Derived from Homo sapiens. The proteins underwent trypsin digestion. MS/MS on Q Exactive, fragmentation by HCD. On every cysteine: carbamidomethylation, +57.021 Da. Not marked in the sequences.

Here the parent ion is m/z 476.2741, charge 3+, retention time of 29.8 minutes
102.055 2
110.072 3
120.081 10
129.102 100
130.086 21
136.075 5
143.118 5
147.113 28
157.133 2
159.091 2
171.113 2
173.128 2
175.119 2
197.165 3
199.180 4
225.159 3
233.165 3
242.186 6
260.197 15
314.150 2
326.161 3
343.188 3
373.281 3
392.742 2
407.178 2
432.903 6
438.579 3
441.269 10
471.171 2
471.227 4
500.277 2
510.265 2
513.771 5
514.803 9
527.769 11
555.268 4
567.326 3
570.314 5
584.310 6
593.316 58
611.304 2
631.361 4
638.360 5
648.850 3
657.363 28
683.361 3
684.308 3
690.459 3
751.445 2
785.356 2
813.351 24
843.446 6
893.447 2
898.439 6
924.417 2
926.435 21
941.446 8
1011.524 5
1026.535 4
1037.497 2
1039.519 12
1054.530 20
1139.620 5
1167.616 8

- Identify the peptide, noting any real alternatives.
  LKWRPDEEILK
Estimated confidence: confident, 99%

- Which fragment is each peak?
  147.113 y(1)
260.197 y(2)
373.281 y(3)
631.361 y(5)
843.446 y(7)
500.277 y(8)^2+
593.316 y(9)^2+
657.363 y(10)^2+
438.579 y(10)^3+
242.186 b(2)
1054.530 b(8)
527.769 b(8)^2+
1167.616 b(9)
584.310 b(9)^2+
129.102 y(1)-H2O
130.086 y(1)-NH3
648.850 y(10)-NH3^2+
225.159 b(2)-NH3
1037.497 b(8)-NH3
1026.535 a(8)
1139.620 a(9)
343.188 internal WR
471.171 internal PDEE
555.268 internal WRPD
102.055 immonium E
159.091 immonium W